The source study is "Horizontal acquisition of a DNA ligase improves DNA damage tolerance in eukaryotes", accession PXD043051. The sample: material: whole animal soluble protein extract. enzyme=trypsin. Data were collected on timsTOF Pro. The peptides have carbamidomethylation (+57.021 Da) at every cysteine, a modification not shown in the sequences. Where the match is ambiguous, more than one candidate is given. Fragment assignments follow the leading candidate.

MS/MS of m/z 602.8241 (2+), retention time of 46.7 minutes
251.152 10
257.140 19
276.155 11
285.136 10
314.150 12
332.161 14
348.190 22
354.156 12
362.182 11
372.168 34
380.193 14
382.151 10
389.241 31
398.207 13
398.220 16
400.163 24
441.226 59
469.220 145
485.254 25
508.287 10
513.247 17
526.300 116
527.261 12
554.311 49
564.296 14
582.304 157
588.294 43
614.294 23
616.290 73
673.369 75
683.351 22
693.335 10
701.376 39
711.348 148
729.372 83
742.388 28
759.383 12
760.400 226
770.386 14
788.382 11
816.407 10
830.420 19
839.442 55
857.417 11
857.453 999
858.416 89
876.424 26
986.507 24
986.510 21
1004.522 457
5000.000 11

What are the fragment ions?
276.155 → y(2)
389.241 → y(3)
526.300 → y(4)
673.369 → y(5)
760.400 → y(6)
857.453 → y(7)
1004.522 → y(8)
348.190 → b(3)
816.407 → b(7)
508.287 → y(4)-H2O
742.388 → y(6)-H2O
839.442 → y(7)-H2O
986.510 → y(8)-H2O
251.152 → int. HI
257.140 → int. FH-CO
285.136 → int. FH
314.150 → int. FPS-H2O
332.161 → int. FPS
354.156 → int. SFH-H2O
362.182 → int. HIE-H2O
372.168 → int. SFH
380.193 → int. HIE
398.220 → int. FHI
469.220 → int. PSFH
485.254 → int. SFHI
527.261 → int. FHIE
582.304 → int. PSFHI
711.348 → int. PSFHIE

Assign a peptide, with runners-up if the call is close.
TVFPSFHIEK
Confidence in the match: high, 99%

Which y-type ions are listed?
y2, y3, y4, y5, y6, y7 and y8.

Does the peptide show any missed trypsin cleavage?
None.